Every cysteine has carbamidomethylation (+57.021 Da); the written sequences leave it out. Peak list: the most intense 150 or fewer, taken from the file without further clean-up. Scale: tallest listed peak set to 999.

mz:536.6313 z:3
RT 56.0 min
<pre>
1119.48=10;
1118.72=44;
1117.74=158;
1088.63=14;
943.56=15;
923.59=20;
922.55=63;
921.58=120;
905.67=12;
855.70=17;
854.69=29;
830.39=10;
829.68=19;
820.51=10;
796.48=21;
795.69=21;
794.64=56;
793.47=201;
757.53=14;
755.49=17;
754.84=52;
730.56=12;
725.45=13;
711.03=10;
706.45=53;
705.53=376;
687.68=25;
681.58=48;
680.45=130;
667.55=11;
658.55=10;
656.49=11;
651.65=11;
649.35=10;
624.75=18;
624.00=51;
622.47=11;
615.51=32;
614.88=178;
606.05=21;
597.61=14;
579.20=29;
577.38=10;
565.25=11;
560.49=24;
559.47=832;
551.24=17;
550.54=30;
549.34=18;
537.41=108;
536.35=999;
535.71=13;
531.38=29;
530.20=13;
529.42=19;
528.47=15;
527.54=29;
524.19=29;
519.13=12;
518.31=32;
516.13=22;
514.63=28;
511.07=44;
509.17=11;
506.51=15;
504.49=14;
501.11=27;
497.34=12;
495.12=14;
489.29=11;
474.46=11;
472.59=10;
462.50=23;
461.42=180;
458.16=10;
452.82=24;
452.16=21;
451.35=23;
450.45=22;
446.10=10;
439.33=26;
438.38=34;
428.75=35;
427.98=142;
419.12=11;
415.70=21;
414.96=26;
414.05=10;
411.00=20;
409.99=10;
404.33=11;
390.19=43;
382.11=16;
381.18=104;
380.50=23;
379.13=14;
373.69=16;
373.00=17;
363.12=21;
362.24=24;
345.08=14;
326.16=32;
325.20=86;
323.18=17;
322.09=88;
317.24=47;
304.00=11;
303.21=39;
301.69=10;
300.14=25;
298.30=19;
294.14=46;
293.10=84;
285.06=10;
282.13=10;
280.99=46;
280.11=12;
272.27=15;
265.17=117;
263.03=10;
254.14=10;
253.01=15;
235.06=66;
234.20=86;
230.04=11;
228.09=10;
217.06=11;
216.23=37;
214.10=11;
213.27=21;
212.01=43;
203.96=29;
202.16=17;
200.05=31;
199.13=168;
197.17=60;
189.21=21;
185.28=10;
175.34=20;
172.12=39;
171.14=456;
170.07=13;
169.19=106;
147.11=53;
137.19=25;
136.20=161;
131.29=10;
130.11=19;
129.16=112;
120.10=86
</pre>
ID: VVYEPVKLTQEFR
Reliability: near certain
Modified residues: none
Precursor error: +0.1 ppm
Intensity explained: 44%
Backbone bonds with an ion: 8 of 12
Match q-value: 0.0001
From protein: NADH-quinone oxidoreductase subunit C (nuoC, A9W1N1)
Position in protein: 184-196
Protein's organism: Methylorubrum extorquens
Order not fixed by the main ion series: P5-V6, T9-Q10, F12-R13
Assignments: y2 (322.09) | y3 (451.35) | y5 (680.45) | y6 (793.47) | y7 (921.58) | y7(2+) (461.42) | y9 (1117.74) | y9(2+) (559.47) | y10(2+) (624.00) | y11(2+) (705.53) | b2 (199.13) | b3 (362.24) | y10-18(2+) (614.88) | a2 (171.14) | imm(F) (120.10) | imm(Y) (136.20) | y5 iso1 (681.58) | y6 iso1 (794.64) | y7 iso1 (922.55) | y9 iso1 (1118.72)

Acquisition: Material from Methylorubrum extorquens PA1 was analysed. Digestion enzyme: trypsin. How were the spectra acquired? On Orbitrap Fusion, using HCD. Fragment tolerance: 0.5 m/z.